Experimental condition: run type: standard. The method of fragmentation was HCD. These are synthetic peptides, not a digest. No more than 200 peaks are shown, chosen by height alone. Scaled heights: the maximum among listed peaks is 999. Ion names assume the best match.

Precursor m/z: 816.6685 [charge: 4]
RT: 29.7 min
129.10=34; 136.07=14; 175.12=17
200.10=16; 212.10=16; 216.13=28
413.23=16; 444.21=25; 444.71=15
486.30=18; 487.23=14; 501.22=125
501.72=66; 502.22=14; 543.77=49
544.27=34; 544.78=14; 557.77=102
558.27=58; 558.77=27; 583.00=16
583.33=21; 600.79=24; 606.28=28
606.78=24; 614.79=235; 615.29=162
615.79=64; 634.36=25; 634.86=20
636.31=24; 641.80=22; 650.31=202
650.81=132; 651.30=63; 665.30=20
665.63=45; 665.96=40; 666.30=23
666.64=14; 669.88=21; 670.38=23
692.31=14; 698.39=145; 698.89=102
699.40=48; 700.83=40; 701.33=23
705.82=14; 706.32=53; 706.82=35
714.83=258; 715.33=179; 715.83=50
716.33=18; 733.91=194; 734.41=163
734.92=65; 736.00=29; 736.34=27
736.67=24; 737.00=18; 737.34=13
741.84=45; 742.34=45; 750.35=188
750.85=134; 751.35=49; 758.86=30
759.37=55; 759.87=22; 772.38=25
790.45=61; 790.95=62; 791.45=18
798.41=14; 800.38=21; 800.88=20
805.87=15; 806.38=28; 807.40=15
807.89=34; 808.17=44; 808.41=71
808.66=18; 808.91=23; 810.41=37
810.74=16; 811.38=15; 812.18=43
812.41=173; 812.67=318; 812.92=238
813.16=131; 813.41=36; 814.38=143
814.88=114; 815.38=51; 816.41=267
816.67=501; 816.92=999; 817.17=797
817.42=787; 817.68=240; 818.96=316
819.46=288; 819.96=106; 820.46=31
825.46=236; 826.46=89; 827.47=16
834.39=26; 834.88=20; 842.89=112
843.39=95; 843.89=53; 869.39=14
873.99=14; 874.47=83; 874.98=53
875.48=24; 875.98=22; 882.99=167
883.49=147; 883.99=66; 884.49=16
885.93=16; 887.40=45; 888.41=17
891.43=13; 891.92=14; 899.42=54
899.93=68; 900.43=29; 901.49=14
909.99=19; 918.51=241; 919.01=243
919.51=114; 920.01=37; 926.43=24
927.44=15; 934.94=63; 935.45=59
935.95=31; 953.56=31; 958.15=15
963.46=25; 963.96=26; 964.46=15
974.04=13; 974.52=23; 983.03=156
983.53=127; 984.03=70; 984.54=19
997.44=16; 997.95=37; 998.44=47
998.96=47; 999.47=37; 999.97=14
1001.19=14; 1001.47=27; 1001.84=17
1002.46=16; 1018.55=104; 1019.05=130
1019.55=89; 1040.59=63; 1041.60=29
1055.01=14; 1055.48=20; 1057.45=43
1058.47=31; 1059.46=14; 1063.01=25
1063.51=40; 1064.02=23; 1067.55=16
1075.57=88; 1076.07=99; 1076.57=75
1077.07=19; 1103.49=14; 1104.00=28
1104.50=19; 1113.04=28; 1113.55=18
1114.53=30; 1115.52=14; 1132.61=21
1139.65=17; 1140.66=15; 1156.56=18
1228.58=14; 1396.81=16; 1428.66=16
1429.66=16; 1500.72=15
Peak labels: 816.92 [prec^4+ M+1]; 817.17 [prec^4+ M+2]; 816.67 [prec^4+]; 812.67 [prec-NH3^4+ M+1]; 818.96 [y16^2+]; 819.46 [y16^2+ M+1]; 714.83 [b12^2+]; 919.01 [y18^2+ M+1]; 918.51 [y18^2+]; 812.92 [prec-NH3^4+ M+2]; 825.46 [y7]; 614.79 [b10^2+]; 650.31 [b11^2+]; 733.91 [y14^2+]; 750.35 [b13^2+]; 715.33 [b12^2+ M+1]; 812.41 [prec-NH3^4+]; 882.99 [y17^2+]; 734.41 [y14^2+ M+1]; 615.29 [b10^2+ M+1]; 983.03 [y19^2+]; 883.49 [y17^2+ M+1]; 698.39 [y13^2+]; 814.38 [b14^2+]; 750.85 [b13^2+ M+1]; 650.81 [b11^2+ M+1]; 813.16 [prec-NH3^4+ M+3]; 1019.05 [y20^2+ M+1]; 983.53 [y19^2+ M+1]; 501.22 [b8^2+]; 814.88 [b14^2+ M+1]; 919.51 [y18^2+ M+2]; 842.89 [b15^2+]; 819.96 [y16^2+ M+2]; 1018.55 [y20^2+]; 557.77 [b9^2+]; 698.89 [y13^2+ M+1]; 1076.07 [y21^2+ M+1]; 843.39 [b15^2+ M+1]; 826.46 [y7 M+1]; 1019.55 [y20^2+ M+2]; 1075.57 [y21^2+]; 874.47 [y17-NH3^2+]; 1076.57 [y21^2+ M+2]; 984.03 [y19^2+ M+2]; 899.93 [b16^2+ M+1]; 883.99 [y17^2+ M+2]; 501.72 [b8^2+ M+1]; 734.92 [y14^2+ M+2]; 615.79 [b10^2+ M+2]; 934.94 [b17^2+]; 1040.59 [y9]; 790.95 [y15^2+ M+1]; 790.45 [y15^2+]; 935.45 [b17^2+ M+1]; 558.27 [b9^2+ M+1]; 899.42 [b16^2+]; 706.32 [b12-NH3^2+]; 843.89 [b15^2+ M+2]; 874.98 [y17-NH3^2+ M+1]; 815.38 [b14^2+ M+2]; 715.83 [b12^2+ M+2]; 751.35 [b13^2+ M+2]; 887.40 [b7]; 741.84 [b13-NH3^2+]; 742.34 [b13-NH3^2+ M+1]; 812.18 [prec-H2O^4+]; 1063.51 [b20^2+ M+1]; 920.01 [y18^2+ M+3]; 706.82 [b12-NH3^2+ M+1]; 820.46 [y16^2+ M+3]; 953.56 [y8]; 935.95 [b17^2+ M+2]; 1114.53 [b9]; 1041.60 [y9 M+1]; 900.43 [b16^2+ M+2]; 806.38 [b14-NH3^2+ M+1]; 216.13 [internal SK]; 606.28 [b10-NH3^2+]; 558.77 [b9^2+ M+2]; 963.96 [b18^2+ M+1]; 1063.01 [b20^2+]; 444.21 [b7^2+]; 963.46 [b18^2+]; 634.36 [y11^2+]; 772.38 [b6]; 875.48 [y17-NH3^2+ M+2]; 606.78 [b10-NH3^2+ M+1]; 926.43 [b17-NH3^2+]; 670.38 [y12^2+ M+1]; 974.52 [y19-NH3^2+]; 641.80 [b11-NH3^2+]; 875.98 [y17-NH3^2+ M+3]; 669.88 [y12^2+]; 583.33 [y5-NH3]; 634.86 [y11^2+ M+1]; 984.54 [y19^2+ M+3]; 909.99 [y18-NH3^2+]; 1077.07 [y21^2+ M+3]; 791.45 [y15^2+ M+2]; 486.30 [y4]; 716.33 [b12^2+ M+3]; 1139.65 [y10]; 175.12 [y1]; 1429.66 [b12 M+1]; 1428.66 [b12]; 413.23 [y7^2+]; 212.10 [internal NP]; 827.47 [y7 M+2]; 200.10 [internal AQ]; 884.49 [y17^2+ M+3]; 805.87 [b14-NH3^2+]; 958.15 [y27^3+]; 964.46 [b18^2+ M+2]; 1140.66 [y10 M+1]; 444.71 [b7^2+ M+1]; 136.07 [imm(Y)]; 1001.19 [y28^3+]; 1115.52 [b9 M+1]; 1228.58 [b10]; 869.39 [b7-H2O]; 705.82 [b12-H2O^2+]; 502.22 [b8^2+ M+2]; 873.99 [y17-H2O^2+]; 974.04 [y19-H2O^2+]
Matches:
- VYERSHDNLNAEAQGLAGAQVSKPQNPITR (99%)
Modifications: none
Chemical formula: C138H223N45O47
Calculated mass: 3262.6443 Da
Error: +0.2 ppm
Explained intensity: 78%
Bond coverage: 22 of 29
Measured neutral mass: 3262.645 Da